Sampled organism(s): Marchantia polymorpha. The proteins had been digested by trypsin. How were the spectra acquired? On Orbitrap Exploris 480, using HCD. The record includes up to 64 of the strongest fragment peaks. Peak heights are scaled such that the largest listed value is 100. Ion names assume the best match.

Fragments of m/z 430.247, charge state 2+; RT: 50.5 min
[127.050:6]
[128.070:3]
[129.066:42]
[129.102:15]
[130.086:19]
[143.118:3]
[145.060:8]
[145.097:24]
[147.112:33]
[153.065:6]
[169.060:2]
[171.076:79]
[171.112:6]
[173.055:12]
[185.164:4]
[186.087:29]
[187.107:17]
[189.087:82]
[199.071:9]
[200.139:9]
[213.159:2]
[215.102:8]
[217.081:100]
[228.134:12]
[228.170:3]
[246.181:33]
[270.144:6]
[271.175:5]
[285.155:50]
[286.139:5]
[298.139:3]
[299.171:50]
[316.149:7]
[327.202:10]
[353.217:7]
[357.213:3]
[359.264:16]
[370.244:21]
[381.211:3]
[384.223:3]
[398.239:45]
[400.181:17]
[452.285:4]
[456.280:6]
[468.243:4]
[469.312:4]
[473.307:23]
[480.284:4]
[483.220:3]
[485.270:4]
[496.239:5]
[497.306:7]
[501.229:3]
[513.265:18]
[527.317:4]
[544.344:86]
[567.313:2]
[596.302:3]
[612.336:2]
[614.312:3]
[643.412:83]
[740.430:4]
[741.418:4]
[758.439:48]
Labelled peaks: [(129.102, "y1-H2O"), (130.086, "y1-NH3"), (143.118, "int(VA-CO)"), (147.112, "y1"), (171.112, "int(VA)"), (185.164, "int(LV-CO)"), (186.087, "int(AN)"), (187.107, "int(DV-CO)"), (189.087, "a2"), (199.071, "b2-H2O"), (200.139, "int(NL-CO)"), (213.159, "int(LV)"), (215.102, "int(DV)"), (217.081, "b2"), (228.134, "int(NL)"), (228.170, "y2-H2O"), (246.181, "y2"), (285.155, "int(VAN)"), (286.139, "int(DVA)"), (298.139, "b3-H2O"), (299.171, "int(ANL)"), (316.149, "b3"), (327.202, "int(NLV)"), (359.264, "y3"), (398.239, "int(VANL)"), (400.181, "int(DVAN)"), (456.280, "y4-NH3"), (473.307, "y4"), (483.220, "b5-H2O"), (501.229, "b5"), (527.317, "y5-NH3"), (544.344, "y5"), (596.302, "b6-H2O"), (614.312, "b6"), (643.412, "y6"), (740.430, "y7-H2O"), (741.418, "y7-NH3"), (758.439, "y7")]
Shortlist:
1) TDVANLVK | 99%
Elemental formula: C37H66N10O13
Calculated mass: 858.4811 Da
Matched intensity: 75%
Cleavages seen: 7 of 7
Source protein: Biotin carboxyl carrier protein of acetyl-CoA carboxylase (AXG93_3932s1090, A0A176VKB0)
Residues: 104-111
Organism: Marchantia polymorpha
Specificity: one end was not made by the enzyme